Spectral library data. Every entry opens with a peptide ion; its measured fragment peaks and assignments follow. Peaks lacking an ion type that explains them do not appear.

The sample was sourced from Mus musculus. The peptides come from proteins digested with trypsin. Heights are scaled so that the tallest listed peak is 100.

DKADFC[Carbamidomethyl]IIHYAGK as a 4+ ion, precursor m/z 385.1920
110.071 23 H immonium
120.081 100 F immonium
129.102 33 y1-H2O
130.086 9 y1-NH3
133.043 23 C(cam) immonium
136.075 12 Y immonium
147.113 11 y1
186.123 5 y2-H2O
204.134 13 y2
226.119 9 b2-H2O
244.128 7 b2
251.150 13 internal IH
273.134 7 internal HY-CO
275.171 11 y3
288.151 26 y5²⁺
297.155 6 b3-H2O
301.129 14 internal HY
315.166 7 b3
344.692 18 y6²⁺
364.234 6 internal IIH
401.234 9 y7²⁺
414.214 6 internal IHY
430.193 36 b4
438.234 26 y4
481.248 6 y8²⁺
575.292 31 y5
577.259 7 b5
688.376 14 y6
Chance of being right: 0.99

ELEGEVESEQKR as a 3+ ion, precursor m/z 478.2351
102.055 65 a1
159.077 19 internal EG-CO
169.061 15 internal EG-H2O
175.119 44 y1
187.071 46 internal EG
201.123 27 internal EV-CO
215.139 63 a2
225.123 35 b2-H2O
229.118 16 internal EV
243.132 13 b2
298.104 21 internal EGE-H2O
316.113 18 internal EGE
324.177 29 y5²⁺
379.693 48 y6-H2O²⁺
388.699 32 y6²⁺
431.272 19 y3
438.232 58 y7²⁺
493.747 20 y8-H2O²⁺
531.265 73 y9²⁺
560.317 19 y4
586.781 59 y10-H2O²⁺
595.786 32 y10²⁺
647.346 96 y5
758.382 12 y6-H2O
776.389 100 y6
875.460 38 y7
Chance of being right: 0.99